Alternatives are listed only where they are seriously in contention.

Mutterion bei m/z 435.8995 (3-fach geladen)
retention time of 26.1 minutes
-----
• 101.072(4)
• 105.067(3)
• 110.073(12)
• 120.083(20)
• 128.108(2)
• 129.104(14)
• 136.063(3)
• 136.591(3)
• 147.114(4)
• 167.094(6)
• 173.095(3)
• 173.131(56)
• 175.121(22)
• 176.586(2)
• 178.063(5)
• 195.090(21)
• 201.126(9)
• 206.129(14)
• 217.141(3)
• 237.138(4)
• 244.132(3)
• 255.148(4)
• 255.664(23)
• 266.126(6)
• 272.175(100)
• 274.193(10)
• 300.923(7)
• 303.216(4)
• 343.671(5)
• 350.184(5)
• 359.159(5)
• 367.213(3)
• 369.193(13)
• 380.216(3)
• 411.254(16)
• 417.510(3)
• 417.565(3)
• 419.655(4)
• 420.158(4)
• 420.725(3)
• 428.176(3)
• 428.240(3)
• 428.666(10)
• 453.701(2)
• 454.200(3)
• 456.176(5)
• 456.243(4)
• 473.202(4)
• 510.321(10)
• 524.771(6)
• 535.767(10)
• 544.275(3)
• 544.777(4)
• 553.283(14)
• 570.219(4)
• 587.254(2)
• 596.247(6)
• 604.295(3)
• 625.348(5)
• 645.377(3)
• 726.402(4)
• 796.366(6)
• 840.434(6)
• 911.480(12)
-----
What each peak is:
* 175.121 = y1
* 274.193 = y2
* 411.254 = y3
* 206.129 = y3++
* 510.321 = y4
* 255.664 = y4++
* 625.348 = y5
* 726.402 = y6
* 840.434 = y7
* 420.725 = y7++
* 911.480 = y8
* 456.243 = y8++
* 524.771 = y9++
* 350.184 = y9+++
* 553.283 = y10++
* 369.193 = y10+++
* 201.126 = b2
* 796.366 = b8
* 544.275 = y10-H2O++
* 544.777 = y10-NH3++
* 173.131 = a2
* 266.126 = internal GHA
* 110.073 = immonium H
ID: SIGHANTDVHVR, 99%
PTMs: none
Molecular formula: C54H88N20O18
Precursor error: +13.9 ppm
Backbone bonds with an ion: 10 of 11
Neutral mass: 1304.677 Da

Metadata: Sample conditions: material: bacterial cells; medium: meat simulation medium; time: exponential growth phase. Enzymatic digestion was performed using trypsin. Which instrument and fragmentation? Q Exactive HF-X and HCD.